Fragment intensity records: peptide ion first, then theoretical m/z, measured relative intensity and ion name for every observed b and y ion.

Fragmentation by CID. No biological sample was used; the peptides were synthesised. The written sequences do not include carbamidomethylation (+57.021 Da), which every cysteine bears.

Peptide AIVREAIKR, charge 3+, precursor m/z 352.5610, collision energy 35
152.111(1) = y2²⁺
175.119(3) = y1
185.128(5) = b2
208.653(1) = y3²⁺
220.653(1) = b4²⁺
244.171(9) = y4²⁺
284.197(1) = b3
285.174(1) = b5²⁺
303.214(4) = y2
308.692(1) = y5²⁺
320.692(1) = b6²⁺
377.235(1) = b7²⁺
386.743(4) = y6²⁺
416.298(3) = y3
436.277(100) = y7²⁺
440.298(1) = b4
441.282(1) = b8²⁺
487.335(1) = y4
492.819(12) = y8²⁺
569.341(3) = b5
616.378(1) = y5
640.378(1) = b6
753.462(1) = b7

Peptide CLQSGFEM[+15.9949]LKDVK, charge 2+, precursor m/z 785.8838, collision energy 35
246.181(47) = y2
274.122(10) = b2
361.208(23) = y3
375.215(2) = y6²⁺
402.181(23) = b3
489.213(20) = b4
489.303(20) = y4
513.270(12) = y8²⁺
541.781(7) = y9²⁺
546.234(4) = b5
585.297(5) = y10²⁺
602.387(11) = y5
649.326(15) = y11²⁺
663.297(28) = b11²⁺
693.302(8) = b6
705.869(14) = y12²⁺
749.423(31) = y6
822.345(8) = b7
878.465(20) = y7
969.380(7) = b8
1025.534(18) = y8
1082.464(49) = b9
1082.555(49) = y9
1169.587(56) = y10
1210.559(12) = b10
1297.646(16) = y11
1325.586(100) = b11
1410.730(1) = y12
1424.655(32) = b12

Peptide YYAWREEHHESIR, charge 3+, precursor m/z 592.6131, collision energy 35
175.119(4) = y1
288.203(3) = y2
321.172(21) = y5²⁺
327.134(7) = b2
370.679(4) = b5²⁺
375.235(10) = y3
389.701(12) = y6²⁺
398.171(5) = b3
435.201(9) = b6²⁺
454.223(9) = y7²⁺
504.278(26) = y4
568.251(21) = b8²⁺
584.250(71) = b4
596.794(1) = y9²⁺
636.781(8) = b9²⁺
641.337(23) = y5
689.834(18) = y10²⁺
701.302(7) = b10²⁺
725.353(100) = y11²⁺
740.352(5) = b5
744.818(6) = b11²⁺
778.395(6) = y6
801.360(6) = b12²⁺
806.884(29) = y12²⁺
869.394(12) = b6
907.438(1) = y7
998.437(11) = b7
1036.481(2) = y8
1135.496(10) = b8

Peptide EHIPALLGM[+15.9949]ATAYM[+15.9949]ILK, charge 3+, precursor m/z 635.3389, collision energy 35
187.144(1) = y3²⁺
260.197(5) = y2
267.109(4) = b2
331.187(1) = b6²⁺
342.193(1) = y5²⁺
373.281(3) = y3
380.193(17) = b3
387.729(5) = b7²⁺
416.240(3) = b8²⁺
428.236(7) = y7²⁺
463.754(5) = y8²⁺
477.246(1) = b4
489.758(27) = b9²⁺
520.316(10) = y4
525.276(56) = b10²⁺
537.272(17) = y9²⁺
548.283(3) = b5
565.783(28) = y10²⁺
575.800(39) = b11²⁺
611.318(38) = b12²⁺
622.325(19) = y11²⁺
661.367(15) = b6
678.867(2) = y12²⁺
683.380(50) = y5
692.850(9) = b13²⁺
714.385(1) = y13²⁺
754.417(63) = y6
762.912(9) = y14²⁺
766.368(11) = b14²⁺
774.451(23) = b7
819.454(3) = y15²⁺
822.910(32) = b15²⁺
831.472(24) = b8
855.464(46) = y7
879.452(100) = b16²⁺
887.983(1) = y16²⁺
926.502(17) = y8
978.508(3) = b9
1049.545(3) = b10
1073.537(3) = y9
1130.558(4) = y10
1150.593(1) = b11
1243.642(1) = y11

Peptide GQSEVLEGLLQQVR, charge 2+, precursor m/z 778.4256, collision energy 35
273.119(1) = b3
274.187(1) = y2
402.162(3) = b4
402.246(3) = y3
407.251(1) = y7²⁺
501.230(1) = b5
528.314(1) = y9²⁺
530.305(9) = y4
614.314(3) = b6
642.370(1) = y11²⁺
643.389(100) = y5
685.886(37) = y12²⁺
743.357(11) = b7
749.915(19) = y13²⁺
756.473(18) = y6
800.378(27) = b8
813.494(12) = y7
913.463(5) = b9
942.537(7) = y8
1026.547(6) = b10
1055.621(4) = y9
1154.605(4) = b11
1154.689(4) = y10
1282.664(1) = b12
1283.732(2) = y11
1370.764(1) = y12
1381.732(3) = b13